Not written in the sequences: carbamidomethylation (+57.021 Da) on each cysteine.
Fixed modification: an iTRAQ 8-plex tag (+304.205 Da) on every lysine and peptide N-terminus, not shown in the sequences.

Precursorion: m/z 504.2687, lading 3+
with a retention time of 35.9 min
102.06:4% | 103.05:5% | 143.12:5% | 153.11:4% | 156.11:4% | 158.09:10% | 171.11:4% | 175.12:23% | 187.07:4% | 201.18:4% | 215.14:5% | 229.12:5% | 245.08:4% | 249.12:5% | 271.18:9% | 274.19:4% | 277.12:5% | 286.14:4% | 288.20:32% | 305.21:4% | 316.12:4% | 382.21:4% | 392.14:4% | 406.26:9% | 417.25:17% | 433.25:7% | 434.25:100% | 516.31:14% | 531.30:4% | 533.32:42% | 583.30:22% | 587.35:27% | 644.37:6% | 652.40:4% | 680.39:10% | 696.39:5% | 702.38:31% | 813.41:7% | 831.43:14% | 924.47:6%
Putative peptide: EVFEDAVEIR
Confidence: 0.99
PTMs: only the fixed ones | Chemical formula: C60[13C]7H107N16[15N]O22 | Calculated mass: 1509.7982 Da | Mass error: -9.2 ppm | Matched intensity: 84% | Source protein: Nucleolin (NCL, A0ABI7ZIZ4) | Protein positions: 455-464 | Taxon: Felis catus | Residues the ladder does not order: none
Explained peaks:
102.06:4% (imm E) | 103.05:5% (?) | 143.12:5% (int(AV-CO)) | 153.11:4% (?) | 156.11:4% (?) | 158.09:10% (y1-NH3) | 171.11:4% (int(AV)) | 175.12:23% (y1) | 187.07:4% (int(DA)) | 201.18:4% (?) | 215.14:5% (?) | 229.12:5% (int(VE)) | 245.08:4% (int(ED)) | 249.12:5% (int(FE-CO)) | 271.18:9% (y2-NH3) | 274.19:4% (?) | 277.12:5% (int(FE)) | 286.14:4% (int(DAV)) | 288.20:32% (y2) | 305.21:4% (?) | 316.12:4% (int(EDA)) | 382.21:4% (?) | 392.14:4% (int(FED)) | 406.26:9% (a1) | 417.25:17% (y3) | 433.25:7% (?) | 434.25:100% (b1) | 516.31:14% (y4) | 531.30:4% (?) | 533.32:42% (b2) | 583.30:22% (?) | 587.35:27% (y5) | 644.37:6% (?) | 652.40:4% (a3) | 680.39:10% (b3) | 696.39:5% (?) | 702.38:31% (y6) | 813.41:7% (y7-H2O) | 831.43:14% (y7) | 924.47:6% (b5)

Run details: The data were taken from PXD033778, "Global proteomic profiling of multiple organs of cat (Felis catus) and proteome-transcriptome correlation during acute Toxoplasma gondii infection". The sample comes from Felis catus. Recorded for this sample: time: 7 days post-infection. Protease used: trypsin. Acquisition instrument: TripleTOF 5600.